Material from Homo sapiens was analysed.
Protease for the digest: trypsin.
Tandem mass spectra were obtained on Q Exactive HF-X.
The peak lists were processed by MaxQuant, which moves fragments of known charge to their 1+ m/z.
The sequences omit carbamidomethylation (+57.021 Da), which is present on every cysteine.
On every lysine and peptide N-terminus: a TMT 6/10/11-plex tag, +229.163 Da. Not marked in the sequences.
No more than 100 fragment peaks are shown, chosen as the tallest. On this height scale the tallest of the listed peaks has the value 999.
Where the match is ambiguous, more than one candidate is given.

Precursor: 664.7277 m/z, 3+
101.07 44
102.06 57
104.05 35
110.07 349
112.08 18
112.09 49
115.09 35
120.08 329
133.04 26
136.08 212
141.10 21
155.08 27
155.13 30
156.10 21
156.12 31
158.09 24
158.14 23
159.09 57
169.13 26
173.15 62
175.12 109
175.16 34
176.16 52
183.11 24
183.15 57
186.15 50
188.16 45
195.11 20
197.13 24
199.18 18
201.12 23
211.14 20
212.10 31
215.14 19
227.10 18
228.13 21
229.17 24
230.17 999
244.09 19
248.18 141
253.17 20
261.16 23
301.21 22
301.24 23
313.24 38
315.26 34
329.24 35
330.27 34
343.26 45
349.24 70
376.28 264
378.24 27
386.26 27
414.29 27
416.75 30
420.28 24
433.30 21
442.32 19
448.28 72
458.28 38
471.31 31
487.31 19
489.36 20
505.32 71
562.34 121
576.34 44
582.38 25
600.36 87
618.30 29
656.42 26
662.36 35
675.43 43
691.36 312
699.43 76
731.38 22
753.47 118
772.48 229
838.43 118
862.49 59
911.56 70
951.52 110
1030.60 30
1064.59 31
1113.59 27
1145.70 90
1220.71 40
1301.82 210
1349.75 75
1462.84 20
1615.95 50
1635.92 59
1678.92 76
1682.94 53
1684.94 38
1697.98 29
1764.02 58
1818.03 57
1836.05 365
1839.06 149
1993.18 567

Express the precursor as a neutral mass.
1991.161 Da, obtained as 3 × (m/z − 1.00728).

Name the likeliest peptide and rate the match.
FAQDFLIRPIGEK (confident)

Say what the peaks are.
| m/z | ion |
|---|---|
| 101.07 | immonium Q |
| 102.06 | immonium E |
| 112.09 | immonium R-NH3 |
| 120.08 | immonium F |
| 230.17 | intact tag |
| 253.17 | y2++ |
| 349.24 | a1 |
| 376.28 | y1 |
| 420.28 | a2 |
| 448.28 | b2 |
| 487.31 | y2-H2O |
| 505.32 | y2 |
| 562.34 | y3 |
| 576.34 | b3 |
| 675.43 | y4 |
| 691.36 | b4 |
| 772.48 | y5 |
| 838.43 | b5 |
| 911.56 | y6-NH3 |
| 951.52 | b6 |
| 1064.59 | b7 |
| 1220.71 | b8 |
| 1301.82 | y9 |
| 1615.95 | y12 |

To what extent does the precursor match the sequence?
The calculated m/z is 664.7276, so the error is +0.1 ppm.

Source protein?
Arsenite methyltransferase (AS3MT, Q9HBK9), residues 315 to 327.